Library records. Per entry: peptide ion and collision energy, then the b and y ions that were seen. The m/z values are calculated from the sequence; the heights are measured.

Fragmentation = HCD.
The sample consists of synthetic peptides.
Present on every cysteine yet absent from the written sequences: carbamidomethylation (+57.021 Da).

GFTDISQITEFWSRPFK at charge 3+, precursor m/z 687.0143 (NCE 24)
```text
'205.10','19' (b2);
'306.14','7' (b3);
'421.17','4' (b4);
'655.85','5' (y10++);
'763.39','48' (y12++);
'819.94','21' (y13++);
'820.45','27' (y6);
'862.43','3' (b8);
'877.45','38' (y14++);
'927.97','100' (y15++)
```

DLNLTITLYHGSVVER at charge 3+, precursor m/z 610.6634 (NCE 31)
```text
'175.12','37' (y1);
'229.12','83' (b2);
'304.16','6' (y2);
'343.16','69' (b3);
'392.21','38' (y7++);
'403.23','8' (y3);
'456.25','11' (b4);
'473.74','32' (y8++);
'502.30','7' (y4);
'530.28','35' (y9++);
'580.81','83' (y10++);
'589.33','17' (y5);
'637.35','45' (y11++);
'646.35','100' (y6);
'687.87','87' (y12++);
'744.41','34' (y13++);
'783.41','96' (y7);
'801.44','24' (y14++);
'946.47','78' (y8);
'1059.56','30' (y9);
'1160.61','46' (y10);
'1273.69','12' (y11);
'1374.74','7' (y12)
```

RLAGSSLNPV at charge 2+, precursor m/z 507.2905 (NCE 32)
```text
'118.09','1' (y1);
'215.14','100' (y2);
'270.19','1' (b2);
'286.66','1' (b6++);
'329.18','3' (y3);
'341.23','1' (b3);
'343.20','1' (b7++);
'398.25','1' (b4);
'400.22','1' (b8++);
'448.75','1' (b9++);
'485.28','2' (b5);
'572.32','14' (b6);
'685.40','19' (b7);
'799.44','70' (b8)
```

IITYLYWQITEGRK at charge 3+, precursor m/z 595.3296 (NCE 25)
```text
'147.11','1' (y1);
'227.18','11' (b2);
'295.67','1' (y5++);
'328.22','2' (b3);
'352.21','1' (y6++);
'360.24','1' (y3);
'489.28','1' (y4);
'491.29','1' (b4);
'509.28','1' (y8++);
'590.33','3' (y5);
'590.81','5' (y9++);
'647.35','7' (y10++);
'703.41','2' (y6);
'728.88','10' (y11++);
'767.43','1' (b6);
'779.41','100' (y12++);
'831.47','2' (y7);
'835.95','11' (y13++);
'1017.55','2' (y8);
'1180.61','1' (y9)
```

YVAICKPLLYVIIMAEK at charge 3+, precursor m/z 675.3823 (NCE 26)
```text
'147.11','2' (y1);
'263.14','22' (b2);
'276.16','1' (y2);
'334.18','9' (b3);
'347.19','1' (y3);
'352.70','1' (y6++);
'447.26','2' (b4);
'473.26','2' (b8++);
'478.23','6' (y4);
'483.77','1' (y8++);
'529.81','2' (b9++);
'591.32','11' (y5);
'607.29','2' (b5);
'611.34','4' (b10++);
'660.87','2' (b11++);
'704.40','16' (y6);
'709.43','4' (y12++);
'717.41','2' (b12++);
'789.44','17' (y13++);
'803.47','10' (y7);
'845.99','13' (y14++);
'881.50','100' (y15++);
'931.04','7' (y16++);
'945.52','1' (b8);
'966.53','9' (y8);
'1058.61','7' (b9);
'1079.62','2' (y9);
'1221.67','4' (b10);
'1289.75','15' (y11);
'1320.74','1' (b11);
'1417.85','1' (y12)
```

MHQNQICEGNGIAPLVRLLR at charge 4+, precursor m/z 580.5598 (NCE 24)
```text
'175.12','4' (y1);
'269.11','4' (b2);
'320.14','20' (b5++);
'376.68','14' (b6++);
'397.17','3' (b3);
'407.93','2' (y11+++);
'433.80','9' (y7++);
'456.69','8' (b7++);
'469.32','35' (y8++);
'511.21','4' (b4);
'521.22','4' (b8++);
'523.30','26' (y14+++);
'525.86','18' (y9++);
'549.73','4' (b9++);
'554.37','57' (y10++);
'560.99','4' (y15+++);
'606.75','2' (b10++);
'611.39','43' (y11++);
'635.26','6' (b11++);
'639.27','60' (b5);
'639.90','85' (y12++);
'704.43','67' (y13++);
'752.35','43' (b6);
'784.44','100' (y14++);
'840.98','4' (y15++);
'912.38','6' (b7);
'1041.42','3' (b8);
'1098.45','2' (b9)
```

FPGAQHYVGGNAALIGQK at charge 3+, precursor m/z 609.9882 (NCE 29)
```text
'147.11','16' (y1);
'245.13','21' (b2);
'275.17','7' (y2);
'279.68','1' (y5++);
'302.15','4' (b3);
'319.66','20' (b6++);
'332.19','63' (y3);
'350.72','2' (y7++);
'373.19','2' (b4);
'401.19','56' (b7++);
'407.74','1' (y8++);
'445.28','47' (y4);
'450.72','22' (b8++);
'464.76','1' (y10++);
'479.23','7' (b9++);
'501.25','6' (b5);
'507.74','5' (b10++);
'514.30','3' (y11++);
'558.36','51' (y5);
'564.76','31' (b11++);
'595.83','2' (y12++);
'600.28','34' (b12++);
'629.40','57' (y6);
'635.80','20' (b13++);
'638.30','61' (b6);
'664.36','15' (y13++);
'692.34','5' (b14++);
'700.44','25' (y7);
'728.39','2' (y14++);
'763.91','5' (y15++);
'792.42','85' (y16++);
'801.37','19' (b7);
'814.48','11' (y8);
'840.94','75' (y17++);
'871.50','17' (y9);
'900.44','5' (b8);
'928.52','100' (y10);
'957.46','3' (b9);
'1014.48','5' (b10);
'1027.59','40' (y11);
'1128.52','3' (b11);
'1190.65','11' (y12);
'1199.56','1' (b12);
'1270.60','3' (b13);
'1327.71','3' (y13)
```